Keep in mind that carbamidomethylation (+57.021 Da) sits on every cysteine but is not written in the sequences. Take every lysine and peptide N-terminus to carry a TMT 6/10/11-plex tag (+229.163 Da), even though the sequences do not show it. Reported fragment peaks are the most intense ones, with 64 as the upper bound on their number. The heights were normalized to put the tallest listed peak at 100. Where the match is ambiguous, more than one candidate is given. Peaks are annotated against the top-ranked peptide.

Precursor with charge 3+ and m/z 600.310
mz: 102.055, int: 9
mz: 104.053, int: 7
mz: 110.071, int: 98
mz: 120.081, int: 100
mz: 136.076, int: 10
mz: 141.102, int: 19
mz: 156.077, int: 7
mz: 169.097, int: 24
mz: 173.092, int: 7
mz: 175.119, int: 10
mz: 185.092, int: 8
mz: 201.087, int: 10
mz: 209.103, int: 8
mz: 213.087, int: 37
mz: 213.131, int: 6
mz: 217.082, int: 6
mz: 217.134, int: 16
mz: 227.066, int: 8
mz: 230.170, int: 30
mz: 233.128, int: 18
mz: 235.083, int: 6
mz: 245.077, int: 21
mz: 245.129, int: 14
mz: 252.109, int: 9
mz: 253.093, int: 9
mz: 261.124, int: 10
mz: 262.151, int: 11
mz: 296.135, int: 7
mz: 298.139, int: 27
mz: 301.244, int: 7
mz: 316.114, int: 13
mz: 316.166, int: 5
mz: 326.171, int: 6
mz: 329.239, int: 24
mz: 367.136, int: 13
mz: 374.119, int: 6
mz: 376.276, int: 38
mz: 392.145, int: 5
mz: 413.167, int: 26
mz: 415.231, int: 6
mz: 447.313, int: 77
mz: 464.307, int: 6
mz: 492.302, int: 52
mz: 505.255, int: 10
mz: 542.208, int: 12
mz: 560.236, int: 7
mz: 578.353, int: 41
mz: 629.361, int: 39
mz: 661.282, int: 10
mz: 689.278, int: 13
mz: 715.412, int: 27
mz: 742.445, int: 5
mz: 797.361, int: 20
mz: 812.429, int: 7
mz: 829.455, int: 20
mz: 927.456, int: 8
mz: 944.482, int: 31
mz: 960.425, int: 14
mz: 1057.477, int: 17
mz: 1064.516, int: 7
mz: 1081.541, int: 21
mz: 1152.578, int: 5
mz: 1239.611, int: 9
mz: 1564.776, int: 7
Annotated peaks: 175.119 = y1, 505.255 = y4, 797.361 = y6, 960.425 = y7, 1057.477 = y8, 329.239 = b1, 492.302 = b2, 629.361 = b3, 742.445 = b4, 301.244 = a1, 464.307 = a2, 102.055 = immonium E, 110.071 = immonium H, 136.076 = immonium Y, 230.170 = whole tag
Call: VYHLPYYEACVR, probability 99%
Bond coverage: 8 of 11
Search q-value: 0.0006

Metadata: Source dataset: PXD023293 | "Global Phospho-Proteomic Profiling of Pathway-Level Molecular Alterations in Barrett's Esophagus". The sample is from Homo sapiens. Conditions of this sample: material: esophageal biopsy; multiplexed: Barrett's esophagus, paired adjacent normal and non-Barrett's control biopsies. Proteins were digested with trypsin. These spectra were measured on Q Exactive HF-X. The peak lists were processed by MaxQuant, which moves fragments of known charge to their 1+ m/z.